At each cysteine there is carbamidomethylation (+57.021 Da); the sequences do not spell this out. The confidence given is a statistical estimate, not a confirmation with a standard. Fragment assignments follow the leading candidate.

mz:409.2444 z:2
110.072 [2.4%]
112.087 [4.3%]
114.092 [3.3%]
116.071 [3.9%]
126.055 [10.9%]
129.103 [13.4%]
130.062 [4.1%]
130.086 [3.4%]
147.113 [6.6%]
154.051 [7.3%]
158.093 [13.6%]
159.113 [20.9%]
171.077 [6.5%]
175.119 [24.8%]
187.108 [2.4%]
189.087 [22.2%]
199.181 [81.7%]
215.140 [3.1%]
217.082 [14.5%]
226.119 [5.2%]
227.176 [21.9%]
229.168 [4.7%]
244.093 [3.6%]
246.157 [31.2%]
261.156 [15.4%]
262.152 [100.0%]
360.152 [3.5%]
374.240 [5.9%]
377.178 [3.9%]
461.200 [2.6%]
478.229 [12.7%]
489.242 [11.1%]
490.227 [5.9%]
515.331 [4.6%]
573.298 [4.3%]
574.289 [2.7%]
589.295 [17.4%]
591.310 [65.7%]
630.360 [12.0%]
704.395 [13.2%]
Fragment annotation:
mz,ion
175.119,y1
262.152,y2
377.178,y3
478.229,y4
591.310,y5
704.395,y6
227.176,b2
158.093,y1-NH3
360.152,y3-NH3
461.200,y4-NH3
573.298,y5-H2O
574.289,y5-NH3
199.181,a2
189.087,TD-CO internal
215.140,LT internal
217.082,TD internal
112.087,immonium R-NH3
Rank 1: IILTDSR - confident
PTMs: none; Monoisotopic mass: 816.4705 Da; Matched intensity: 66%; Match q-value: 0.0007; Observed mass: 816.474 Da

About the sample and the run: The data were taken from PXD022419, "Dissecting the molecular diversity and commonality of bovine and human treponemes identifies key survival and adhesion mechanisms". Conditions of this sample: organism: Treponema sp. T19; material: cell pellet. Digestion was done with trypsin. Instrument = Q Exactive.